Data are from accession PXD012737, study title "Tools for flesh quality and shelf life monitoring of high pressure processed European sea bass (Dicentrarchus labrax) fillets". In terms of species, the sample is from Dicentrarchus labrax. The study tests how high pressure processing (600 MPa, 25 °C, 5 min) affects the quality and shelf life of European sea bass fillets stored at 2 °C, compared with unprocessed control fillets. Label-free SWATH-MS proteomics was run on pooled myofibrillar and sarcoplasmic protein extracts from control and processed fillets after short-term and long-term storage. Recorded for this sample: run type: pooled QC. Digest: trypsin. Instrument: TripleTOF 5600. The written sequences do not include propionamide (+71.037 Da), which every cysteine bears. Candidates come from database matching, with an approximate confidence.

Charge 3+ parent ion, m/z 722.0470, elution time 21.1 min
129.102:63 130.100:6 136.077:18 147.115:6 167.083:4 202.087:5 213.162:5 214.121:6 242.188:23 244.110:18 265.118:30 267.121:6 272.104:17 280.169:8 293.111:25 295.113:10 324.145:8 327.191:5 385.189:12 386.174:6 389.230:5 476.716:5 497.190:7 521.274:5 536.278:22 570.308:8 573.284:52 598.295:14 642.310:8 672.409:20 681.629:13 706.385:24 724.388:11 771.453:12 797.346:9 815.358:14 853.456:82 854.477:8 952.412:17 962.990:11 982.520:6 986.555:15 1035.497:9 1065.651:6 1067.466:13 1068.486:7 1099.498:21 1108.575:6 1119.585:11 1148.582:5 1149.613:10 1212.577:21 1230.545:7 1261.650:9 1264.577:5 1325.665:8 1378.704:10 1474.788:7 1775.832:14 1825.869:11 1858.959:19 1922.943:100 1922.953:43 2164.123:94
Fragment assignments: y_1-H2O 129.102 | y_16 1922.953 | b_2 242.188 | y_8 1099.498 | y_9 1212.577 | y_16-CH4SO 1858.959 | immonium Y 136.077 | y_7 952.412 | y_6 815.358 | y_8-CH4SO 1035.497 | y_6-H2O 797.346 | y_10 1325.665 | y_1 147.115 | b_10 1065.651 | y_4-CH4SO 521.274 | y_9-CH4SO 1148.582 | y_7²⁺ 476.716
Interpretation: IKPCIGGVILFHETM[+15.9949]YQK
Estimated confidence: highly likely, 90%
Modifications: oxidation on M15; Elemental formula: C99H158N24O26S2; Precursor error: -1.3 ppm; Explained intensity: 27%; Observed mass: 2163.119 Da; Stretches of unproven order: I1-K2, P3-V8, E13-Q17